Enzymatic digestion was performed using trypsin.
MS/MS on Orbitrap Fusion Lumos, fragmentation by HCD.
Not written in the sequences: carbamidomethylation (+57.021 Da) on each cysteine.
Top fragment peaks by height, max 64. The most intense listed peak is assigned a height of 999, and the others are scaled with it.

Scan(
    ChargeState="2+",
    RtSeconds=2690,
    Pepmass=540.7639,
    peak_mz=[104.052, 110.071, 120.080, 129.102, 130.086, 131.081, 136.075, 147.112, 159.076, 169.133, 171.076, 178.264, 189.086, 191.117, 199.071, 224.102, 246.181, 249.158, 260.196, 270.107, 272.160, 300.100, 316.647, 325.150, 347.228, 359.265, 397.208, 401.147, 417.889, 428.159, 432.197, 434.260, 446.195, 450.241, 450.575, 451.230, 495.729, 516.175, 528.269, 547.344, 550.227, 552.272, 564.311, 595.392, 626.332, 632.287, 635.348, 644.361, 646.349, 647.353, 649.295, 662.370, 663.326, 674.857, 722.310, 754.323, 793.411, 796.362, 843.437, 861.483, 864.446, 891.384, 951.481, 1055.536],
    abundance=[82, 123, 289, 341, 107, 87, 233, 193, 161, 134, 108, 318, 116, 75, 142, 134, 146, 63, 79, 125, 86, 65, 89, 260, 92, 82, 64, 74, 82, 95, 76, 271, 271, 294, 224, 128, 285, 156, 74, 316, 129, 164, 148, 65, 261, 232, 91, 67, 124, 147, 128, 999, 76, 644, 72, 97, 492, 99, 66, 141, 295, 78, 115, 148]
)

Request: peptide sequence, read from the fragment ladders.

Given a precursor m/z of 540.7639 and a charge of 2+, the neutral mass equals 1079.513 Da.

In the y series, reading runs from the C-terminus and begins at water plus a proton (19.018):
y1 147.112: +128.094 = K
y2 260.196: +113.084 = L/I
y3 347.228: +87.032 = S
y4 434.260: +87.032 = S
y5 547.344: +113.084 = L/I
y6 662.370: +115.026 = D
y7 793.411: +131.041 = M
y8 864.446: +71.035 = A
y9 951.481: +87.035 = S
Spacing between the final y ion and MH+: 129.04 = E

The spectrum matches ESAMDLSSLK, whose calculated mass is 1079.517 Da. These steps cannot tell L from I.

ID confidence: high
Explained peaks: 104.052 M immonium, 129.102 y1-H2O, 130.086 y1-NH3, 147.112 y1, 189.086 a2, 199.071 b2-H2O, 260.196 y2, 270.107 b3-H2O, 347.228 y3, 397.208 y7++, 401.147 b4-H2O, 434.260 y4, 516.175 b5-H2O, 547.344 y5, 644.361 y6-H2O, 662.370 y6, 793.411 y7, 864.446 y8, 951.481 y9